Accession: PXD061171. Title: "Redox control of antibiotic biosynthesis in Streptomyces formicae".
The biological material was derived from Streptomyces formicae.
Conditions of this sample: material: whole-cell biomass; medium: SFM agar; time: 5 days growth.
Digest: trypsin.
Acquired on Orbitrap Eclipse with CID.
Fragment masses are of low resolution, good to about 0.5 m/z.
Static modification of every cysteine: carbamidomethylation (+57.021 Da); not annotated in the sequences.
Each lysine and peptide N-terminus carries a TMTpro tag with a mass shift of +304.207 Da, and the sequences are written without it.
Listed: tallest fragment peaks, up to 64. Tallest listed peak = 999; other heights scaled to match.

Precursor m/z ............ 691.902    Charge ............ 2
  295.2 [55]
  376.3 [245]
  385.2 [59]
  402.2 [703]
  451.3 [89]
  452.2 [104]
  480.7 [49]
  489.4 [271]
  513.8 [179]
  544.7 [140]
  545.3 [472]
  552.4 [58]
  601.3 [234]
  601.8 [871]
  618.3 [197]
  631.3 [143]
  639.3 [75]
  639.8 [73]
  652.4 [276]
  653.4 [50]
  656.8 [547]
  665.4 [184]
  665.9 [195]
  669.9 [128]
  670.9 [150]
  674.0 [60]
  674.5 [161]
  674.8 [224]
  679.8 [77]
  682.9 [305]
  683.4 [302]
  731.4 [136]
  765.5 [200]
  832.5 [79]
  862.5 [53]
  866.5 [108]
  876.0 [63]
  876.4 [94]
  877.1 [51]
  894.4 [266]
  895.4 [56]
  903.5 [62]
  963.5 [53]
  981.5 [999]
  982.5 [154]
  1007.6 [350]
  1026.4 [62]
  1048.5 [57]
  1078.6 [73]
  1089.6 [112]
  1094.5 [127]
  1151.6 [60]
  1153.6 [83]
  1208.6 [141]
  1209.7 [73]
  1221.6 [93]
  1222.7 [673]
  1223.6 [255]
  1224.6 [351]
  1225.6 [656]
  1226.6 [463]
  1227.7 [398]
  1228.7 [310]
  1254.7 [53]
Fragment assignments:
981.5	b6
402.2	y3
1007.6	y8
682.9	p-H2O++
652.4	b3
489.4	b2
894.4	y7
376.3	b1
601.3	y5-NH3
765.5	b4
618.3	y5
982.5	b6 isotope
1208.6	b8
731.4	y6
1094.5	b7
866.5	b5
876.4	y7-H2O
1209.7	b8 isotope
385.2	y3-NH3
895.4	y7 isotope
963.5	b6-H2O
653.4	b3 isotope
Leading candidate: AIYLTDLNR
Est. probability: 0.99
Modified residues: only the fixed ones
Formula: C56[13C]7H104N14[15N]2O18
Matched intensity: 38%
Cleavages seen: 8 of 8
Precursor neutral mass: 1381.789 Da